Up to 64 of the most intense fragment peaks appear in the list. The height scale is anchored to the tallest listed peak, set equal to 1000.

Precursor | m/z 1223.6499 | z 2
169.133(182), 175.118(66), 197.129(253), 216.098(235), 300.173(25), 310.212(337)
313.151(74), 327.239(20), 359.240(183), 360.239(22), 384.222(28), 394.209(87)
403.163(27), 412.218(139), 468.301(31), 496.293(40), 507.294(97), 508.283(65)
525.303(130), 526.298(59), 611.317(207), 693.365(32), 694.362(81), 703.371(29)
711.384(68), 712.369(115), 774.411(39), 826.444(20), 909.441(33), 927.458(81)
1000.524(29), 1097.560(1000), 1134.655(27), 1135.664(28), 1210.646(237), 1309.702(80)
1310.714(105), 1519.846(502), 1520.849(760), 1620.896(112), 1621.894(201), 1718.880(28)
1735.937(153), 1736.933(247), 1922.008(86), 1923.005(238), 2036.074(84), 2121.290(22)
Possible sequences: {"SQPVLWDTPLVLPPEASAADALR": "50%", "SQPVLWDTPIVLPPEASAADALR": "50%"}
Measured neutral mass: 2445.285 Da
Peak identities, assuming the first: PV-CO internal 169.133 | y1 175.118 | PV internal 197.129 | b2 216.098 | LW internal 300.173 | PVL internal 310.212 | b3 313.151 | y3 359.240 | a4 384.222 | b4-H2O 394.209 | WDT internal 403.163 | b4 412.218 | PVLW internal 496.293 | b5-H2O 507.294 | b5-NH3 508.283 | b5 525.303 | PVLWD internal 611.317 | b6-H2O 693.365 | b6-NH3 694.362 | y7 703.371 | b6 711.384 | PVLWDT internal 712.369 | y8 774.411 | b8-H2O 909.441 | b8 927.458 | y11 1097.560 | y12 1210.646 | y13 1309.702 | y13 13C 1310.714 | y15 1519.846 | y15 13C 1520.849 | y16 1620.896 | y16 13C 1621.894 | y17-NH3 1718.880 | y17 1735.937 | y17 13C 1736.933 | y18 1922.008

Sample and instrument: The sample originates from Microbacterium sp. Proteins were separated by SDS-PAGE, gel bands were excised and digested with trypsin, and peptides were analysed by nanoLC-MS/MS with a 180-min gradient on a Q Exactive HF. Conditions of this sample: strain: HG3. Digestion was done with trypsin. The spectra were recorded on Q Exactive HF.